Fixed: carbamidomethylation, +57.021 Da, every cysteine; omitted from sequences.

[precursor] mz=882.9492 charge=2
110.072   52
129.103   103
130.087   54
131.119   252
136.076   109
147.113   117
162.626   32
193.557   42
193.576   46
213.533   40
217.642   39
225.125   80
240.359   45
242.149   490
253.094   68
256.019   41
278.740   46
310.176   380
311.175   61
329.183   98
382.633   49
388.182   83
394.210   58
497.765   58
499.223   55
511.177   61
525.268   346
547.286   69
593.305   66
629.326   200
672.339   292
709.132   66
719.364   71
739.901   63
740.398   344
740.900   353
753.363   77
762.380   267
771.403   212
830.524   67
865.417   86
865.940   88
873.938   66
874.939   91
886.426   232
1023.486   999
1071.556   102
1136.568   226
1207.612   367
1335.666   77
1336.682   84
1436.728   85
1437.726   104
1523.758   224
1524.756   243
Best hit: LQSTQAIHDVFSQYK
Posterior probability: 99%
Molecular formula: C79H121N21O25 | Mass error: -0.2 ppm | From protein: Actin-histidine N-methyltransferase (SETD3, Q86TU7) | Location: 197-211 | Species: Homo sapiens
Fragment ions: 1023.486 -> y8; 242.149 -> b2; 310.176 -> y2; 1207.612 -> y10; 525.268 -> y4; 672.339 -> y5; 762.380 -> y13++; 1524.756 -> y13 iso1; 886.426 -> y7; 1136.568 -> y9; 1523.758 -> y13; 771.403 -> y6; 629.326 -> b6; 147.113 -> y1; 136.076 -> Y immonium; 1437.726 -> b13-H2O; 129.103 -> y1-H2O; 329.183 -> b3; 1436.728 -> y12; 388.182 -> internal-STQA; 225.125 -> b2-NH3; 1335.666 -> y11; 719.364 -> b13-H2O++; 547.286 -> b10++; 253.094 -> internal-HD; 873.938 -> p-H2O++; 311.175 -> b3-H2O; 130.087 -> y1-NH3; 110.072 -> H immonium

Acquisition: Organism: Homo sapiens. Fragmentation technique: HCD.